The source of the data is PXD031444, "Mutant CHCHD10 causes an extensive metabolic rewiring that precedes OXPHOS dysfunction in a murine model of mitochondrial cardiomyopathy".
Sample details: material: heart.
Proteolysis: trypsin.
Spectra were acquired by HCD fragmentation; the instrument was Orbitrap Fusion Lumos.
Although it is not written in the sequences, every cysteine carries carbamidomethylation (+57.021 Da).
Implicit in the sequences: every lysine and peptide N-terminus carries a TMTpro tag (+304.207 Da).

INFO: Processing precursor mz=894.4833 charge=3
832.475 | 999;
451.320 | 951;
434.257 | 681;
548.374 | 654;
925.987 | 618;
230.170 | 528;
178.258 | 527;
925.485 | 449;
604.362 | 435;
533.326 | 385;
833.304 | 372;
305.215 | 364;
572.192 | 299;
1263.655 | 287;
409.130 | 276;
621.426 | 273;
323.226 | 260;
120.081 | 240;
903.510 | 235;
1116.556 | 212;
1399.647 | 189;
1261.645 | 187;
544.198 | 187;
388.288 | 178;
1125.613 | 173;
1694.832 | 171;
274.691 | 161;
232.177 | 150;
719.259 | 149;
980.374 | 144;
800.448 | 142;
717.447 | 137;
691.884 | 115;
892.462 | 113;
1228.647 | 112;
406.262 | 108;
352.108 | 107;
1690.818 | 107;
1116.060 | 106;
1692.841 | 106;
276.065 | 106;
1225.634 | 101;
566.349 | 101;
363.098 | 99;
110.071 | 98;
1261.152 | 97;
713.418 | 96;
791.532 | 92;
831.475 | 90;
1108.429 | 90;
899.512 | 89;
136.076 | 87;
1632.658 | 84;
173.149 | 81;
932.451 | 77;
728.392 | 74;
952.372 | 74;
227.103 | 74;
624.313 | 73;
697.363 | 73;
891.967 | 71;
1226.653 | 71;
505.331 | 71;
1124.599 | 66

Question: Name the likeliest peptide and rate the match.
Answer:
1. EVALDAPSPDRTPEVSFDK: 0.99

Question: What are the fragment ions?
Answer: y1 451.320, y2 566.349, y3 713.418, y4 800.448, y5 899.512, y7 1125.613, y8 1226.653, y9^2 691.884, y14^2 925.485, y18^2 1124.599, b1 434.257, b2 533.326, b3 604.362, b4 717.447, b5 832.475, b6 903.510, b11^2 728.392, b14^2 891.967, b18^2 1116.060, a1 406.262, a2 505.331, internal-PE 227.103, F immonium 120.081, tag ion 305.215, b14^2 isotope 892.462, y14^2 isotope 925.987, b18^2 isotope 1116.556

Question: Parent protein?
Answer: Complex I intermediate-associated protein 30, mitochondrial (Ndufaf1, Q9CWX2), residues 67 to 85.

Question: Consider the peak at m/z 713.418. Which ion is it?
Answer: For m/z 713.418, the assignment is y3: the last 3 residues (FDK), charge 1+.

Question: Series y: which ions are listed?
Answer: y1, y2, y3, y4, y5, y7, y8, y9, y14 and y18.

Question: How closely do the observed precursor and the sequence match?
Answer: By calculation the m/z is 894.4808, which means an error of +2.8 ppm.